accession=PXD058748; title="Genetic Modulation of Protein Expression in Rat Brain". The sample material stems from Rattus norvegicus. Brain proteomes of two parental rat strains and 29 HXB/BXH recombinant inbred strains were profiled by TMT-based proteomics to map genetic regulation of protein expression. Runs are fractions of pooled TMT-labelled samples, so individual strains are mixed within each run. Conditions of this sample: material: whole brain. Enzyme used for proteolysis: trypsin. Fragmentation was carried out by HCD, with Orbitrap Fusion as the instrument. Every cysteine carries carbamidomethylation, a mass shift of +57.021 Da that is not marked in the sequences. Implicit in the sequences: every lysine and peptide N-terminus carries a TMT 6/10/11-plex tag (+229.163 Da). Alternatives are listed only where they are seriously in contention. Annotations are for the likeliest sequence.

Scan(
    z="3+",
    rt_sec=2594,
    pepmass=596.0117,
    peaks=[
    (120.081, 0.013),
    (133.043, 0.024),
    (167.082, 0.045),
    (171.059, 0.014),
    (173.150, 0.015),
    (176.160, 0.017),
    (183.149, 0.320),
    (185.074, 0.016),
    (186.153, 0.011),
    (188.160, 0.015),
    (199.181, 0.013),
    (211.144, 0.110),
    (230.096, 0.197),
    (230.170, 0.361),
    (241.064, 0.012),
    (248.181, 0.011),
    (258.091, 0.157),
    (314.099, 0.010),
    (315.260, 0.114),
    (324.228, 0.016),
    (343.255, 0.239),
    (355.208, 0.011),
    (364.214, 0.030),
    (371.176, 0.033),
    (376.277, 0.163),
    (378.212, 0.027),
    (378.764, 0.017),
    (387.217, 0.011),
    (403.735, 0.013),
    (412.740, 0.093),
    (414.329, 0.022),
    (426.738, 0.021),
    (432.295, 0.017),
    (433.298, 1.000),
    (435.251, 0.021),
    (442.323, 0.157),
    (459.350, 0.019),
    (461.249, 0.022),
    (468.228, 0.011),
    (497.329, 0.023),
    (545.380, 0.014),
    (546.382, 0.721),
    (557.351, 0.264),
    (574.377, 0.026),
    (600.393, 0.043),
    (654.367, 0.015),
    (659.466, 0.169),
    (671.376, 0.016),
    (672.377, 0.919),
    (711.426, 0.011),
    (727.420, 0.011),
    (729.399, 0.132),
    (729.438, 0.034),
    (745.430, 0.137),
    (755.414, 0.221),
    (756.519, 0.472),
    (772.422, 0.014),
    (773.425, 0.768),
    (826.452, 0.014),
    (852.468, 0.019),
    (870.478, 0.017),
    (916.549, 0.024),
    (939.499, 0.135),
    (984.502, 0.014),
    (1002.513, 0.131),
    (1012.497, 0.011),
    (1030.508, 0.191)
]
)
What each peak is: y1 376.277; y2 433.298; y3 546.382; y4 659.466; y5 756.519; y5 2+ 378.764; y6 916.549; b1 343.255; b2 442.323; b3 557.351; b4 672.377; b5 773.425; b6 870.478; b7 1030.508; b4-H2O 654.367; b5-H2O 755.414; b6-H2O 852.468; b7-H2O 1012.497; a1 315.260; a2 414.329; a5 745.430; a7 1002.513; internal-PL-CO 183.149; internal-PL 211.144; internal-PC-CO 230.096; internal-PC 258.091; internal-PLL 324.228; internal-CPL 371.176; internal-PCPL 468.228; imm C(cam) 133.043; whole tag 230.170
Match: IVDDTPCPLLGK, 99%
Formula: C74[13C]8H138N16[15N]2O23S | Calculated mass: 1785.0112 Da | Mass error: +1.2 ppm | Cleavages seen: 11 of 11 | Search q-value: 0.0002 | From protein: Choline transporter-like protein 2 (Slc44a2, B4F795) | Species: Rattus norvegicus | Neutral mass: 1785.013 Da